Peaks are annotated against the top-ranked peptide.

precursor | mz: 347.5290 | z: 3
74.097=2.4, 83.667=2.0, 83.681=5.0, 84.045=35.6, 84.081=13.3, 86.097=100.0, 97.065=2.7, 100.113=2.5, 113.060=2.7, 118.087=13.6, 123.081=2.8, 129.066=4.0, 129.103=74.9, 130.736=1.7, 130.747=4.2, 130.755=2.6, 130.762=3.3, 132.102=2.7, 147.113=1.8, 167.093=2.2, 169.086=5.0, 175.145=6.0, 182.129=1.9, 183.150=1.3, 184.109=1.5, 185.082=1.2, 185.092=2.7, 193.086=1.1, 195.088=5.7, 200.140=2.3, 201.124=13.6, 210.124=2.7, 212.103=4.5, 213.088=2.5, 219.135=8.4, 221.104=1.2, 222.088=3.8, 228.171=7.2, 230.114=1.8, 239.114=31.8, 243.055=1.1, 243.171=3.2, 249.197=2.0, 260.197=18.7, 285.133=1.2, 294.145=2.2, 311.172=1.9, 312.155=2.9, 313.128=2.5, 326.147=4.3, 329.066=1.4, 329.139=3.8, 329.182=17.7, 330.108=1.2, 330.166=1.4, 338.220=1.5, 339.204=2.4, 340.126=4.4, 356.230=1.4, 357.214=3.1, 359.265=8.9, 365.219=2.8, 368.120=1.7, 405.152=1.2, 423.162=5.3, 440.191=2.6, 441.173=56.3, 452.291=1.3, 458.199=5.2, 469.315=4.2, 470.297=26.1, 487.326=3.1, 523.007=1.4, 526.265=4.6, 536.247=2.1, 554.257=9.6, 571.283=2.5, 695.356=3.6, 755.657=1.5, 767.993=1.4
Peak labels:
132.102: y1+
260.197: y2+
359.265: y3+
487.326: y4+
239.114: b2+
326.147: b3+
441.173: b4+
554.257: b5+
243.171: y2-NH3+
469.315: y4-H2O+
470.297: y4-NH3+
221.104: b2-H2O+
423.162: b4-H2O+
536.247: b5-H2O+
526.265: a5+
228.171: int. VK
340.126: int. HSD
356.230: int. QVK
84.045: immonium Q-NH3
84.081: immonium K-NH3
86.097: immonium L/I
Peptide call: THSDIQVKL
P(correct): 99%
Modifications: none | Formula: C45H77N13O15 | Bond coverage: 7 of 8 | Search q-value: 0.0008 | Organism: Homo sapiens | Precursor neutral mass: 1039.565 Da

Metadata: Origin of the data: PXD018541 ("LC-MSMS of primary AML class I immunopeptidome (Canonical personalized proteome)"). Material from Homo sapiens was analysed. The study sought tumor-specific antigens for an anti-leukemia vaccine by deep profiling of MHC class I-presented peptides from primary acute myeloid leukemia samples of 19 patients. Immunopeptidomes were searched against personalized canonical proteomes derived from each patient's RNA sequencing. One patient sample was expanded as a xenograft tumor in immunodeficient mice. Recorded for this sample: material: leukemic blasts; clinical group: acute myeloid leukemia; extract: MHC class I peptides. The peptides were analyzed without enzymatic digestion. For these measurements the instrument was Q Exactive HF.